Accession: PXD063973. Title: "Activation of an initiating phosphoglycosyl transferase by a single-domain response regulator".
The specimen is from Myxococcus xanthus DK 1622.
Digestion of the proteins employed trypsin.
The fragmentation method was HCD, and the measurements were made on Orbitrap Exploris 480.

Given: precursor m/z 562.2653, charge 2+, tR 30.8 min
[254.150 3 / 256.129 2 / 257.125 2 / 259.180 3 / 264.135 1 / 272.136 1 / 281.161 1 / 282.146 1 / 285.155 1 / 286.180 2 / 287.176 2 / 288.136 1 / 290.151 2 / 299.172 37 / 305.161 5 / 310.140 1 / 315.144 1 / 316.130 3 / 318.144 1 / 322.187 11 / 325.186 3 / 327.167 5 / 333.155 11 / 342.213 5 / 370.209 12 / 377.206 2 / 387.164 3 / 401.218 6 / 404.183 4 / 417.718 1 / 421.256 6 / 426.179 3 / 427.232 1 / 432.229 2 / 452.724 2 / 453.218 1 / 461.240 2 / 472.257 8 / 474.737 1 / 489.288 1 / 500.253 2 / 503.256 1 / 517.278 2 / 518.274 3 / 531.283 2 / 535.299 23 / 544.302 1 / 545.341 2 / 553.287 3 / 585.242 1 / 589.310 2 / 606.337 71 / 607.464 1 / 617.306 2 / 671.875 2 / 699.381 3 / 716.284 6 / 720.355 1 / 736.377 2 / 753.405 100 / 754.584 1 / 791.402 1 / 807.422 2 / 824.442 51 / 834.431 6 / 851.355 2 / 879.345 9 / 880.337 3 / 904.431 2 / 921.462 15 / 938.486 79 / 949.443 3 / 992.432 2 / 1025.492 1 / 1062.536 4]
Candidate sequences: {"FGHDGAMYLL": "45%"}
Peak assignments: 879.345 b8, 716.284 b7, 851.355 a8, 992.432 b9, 585.242 b6